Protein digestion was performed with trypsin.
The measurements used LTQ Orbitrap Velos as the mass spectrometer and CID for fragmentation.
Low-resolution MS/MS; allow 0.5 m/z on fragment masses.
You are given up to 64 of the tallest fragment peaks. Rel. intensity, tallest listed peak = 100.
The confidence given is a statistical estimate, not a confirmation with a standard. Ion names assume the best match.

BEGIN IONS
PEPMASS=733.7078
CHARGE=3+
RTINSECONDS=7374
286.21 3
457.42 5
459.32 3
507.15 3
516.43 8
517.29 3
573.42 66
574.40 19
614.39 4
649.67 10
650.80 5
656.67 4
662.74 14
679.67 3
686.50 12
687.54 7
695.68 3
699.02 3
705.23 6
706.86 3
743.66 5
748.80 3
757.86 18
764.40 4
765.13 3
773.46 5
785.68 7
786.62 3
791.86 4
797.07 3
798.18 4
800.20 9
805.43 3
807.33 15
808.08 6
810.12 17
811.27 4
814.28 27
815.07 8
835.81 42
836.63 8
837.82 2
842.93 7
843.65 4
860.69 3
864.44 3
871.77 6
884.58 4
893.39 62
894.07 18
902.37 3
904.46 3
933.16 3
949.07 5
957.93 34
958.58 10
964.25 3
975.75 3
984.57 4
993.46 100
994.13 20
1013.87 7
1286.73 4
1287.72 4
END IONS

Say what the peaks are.
b3 = 286.21; y4 = 459.32; y10++ = 507.15; y5 = 516.43; y5 isotope = 517.29; y6 = 573.42; y6 isotope = 574.40; y13++ = 649.67; y19+++ = 662.74; y7 = 686.50; y7 isotope = 687.54; b14++ = 757.86; b7 = 773.46; y8 = 785.68; y8 isotope = 786.62; y15++ = 807.33; b15++ = 814.28; y16++ = 835.81; y17++ = 893.39; b8 = 902.37; y18++ = 957.93; y19++ = 993.46; b12 = 1286.73; b12 isotope = 1287.72

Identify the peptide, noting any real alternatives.
1) DVAEDGWEADVVKVLGGGQVR, 99%

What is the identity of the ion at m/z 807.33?
m/z 807.33: y15++, the last 15 residues (WEADVVKVLGGGQVR), charge 2+.